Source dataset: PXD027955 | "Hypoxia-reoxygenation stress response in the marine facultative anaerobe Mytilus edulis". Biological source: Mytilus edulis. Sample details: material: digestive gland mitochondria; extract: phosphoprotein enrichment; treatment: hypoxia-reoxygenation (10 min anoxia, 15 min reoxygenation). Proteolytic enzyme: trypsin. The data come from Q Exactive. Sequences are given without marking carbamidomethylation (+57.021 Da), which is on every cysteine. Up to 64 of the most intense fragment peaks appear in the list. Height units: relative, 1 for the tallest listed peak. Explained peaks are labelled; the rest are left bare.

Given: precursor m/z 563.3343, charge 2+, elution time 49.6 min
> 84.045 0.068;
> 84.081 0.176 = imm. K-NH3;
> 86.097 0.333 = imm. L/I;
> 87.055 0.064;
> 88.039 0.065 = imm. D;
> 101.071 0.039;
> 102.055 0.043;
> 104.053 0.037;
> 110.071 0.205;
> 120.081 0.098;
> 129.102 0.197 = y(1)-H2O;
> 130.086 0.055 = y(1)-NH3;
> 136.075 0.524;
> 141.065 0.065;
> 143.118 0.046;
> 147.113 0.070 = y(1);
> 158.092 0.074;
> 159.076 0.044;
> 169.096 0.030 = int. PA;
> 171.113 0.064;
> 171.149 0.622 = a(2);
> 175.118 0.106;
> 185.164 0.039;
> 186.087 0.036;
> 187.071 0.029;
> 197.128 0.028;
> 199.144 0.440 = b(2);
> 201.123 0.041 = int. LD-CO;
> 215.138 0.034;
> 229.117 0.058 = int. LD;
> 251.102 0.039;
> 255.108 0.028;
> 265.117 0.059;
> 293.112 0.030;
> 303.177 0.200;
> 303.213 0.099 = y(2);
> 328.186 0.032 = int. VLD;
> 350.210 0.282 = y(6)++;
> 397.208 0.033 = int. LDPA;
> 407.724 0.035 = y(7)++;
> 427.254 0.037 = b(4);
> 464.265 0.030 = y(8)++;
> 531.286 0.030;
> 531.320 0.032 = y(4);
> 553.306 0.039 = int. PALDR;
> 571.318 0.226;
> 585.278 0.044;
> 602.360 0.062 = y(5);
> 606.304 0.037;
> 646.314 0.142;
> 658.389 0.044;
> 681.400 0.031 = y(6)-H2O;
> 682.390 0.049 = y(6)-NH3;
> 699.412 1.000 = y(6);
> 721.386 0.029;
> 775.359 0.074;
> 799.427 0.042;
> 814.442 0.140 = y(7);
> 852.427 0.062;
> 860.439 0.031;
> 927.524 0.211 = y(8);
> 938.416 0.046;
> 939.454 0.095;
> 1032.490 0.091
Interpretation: VVLDPALDRK - very high
Formula: C50H88N14O15
Monoisotopic mass: 1124.6554 Da
Precursor mass error: -1.2 ppm
Matched intensity: 58%
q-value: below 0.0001
Precursor neutral mass: 1124.654 Da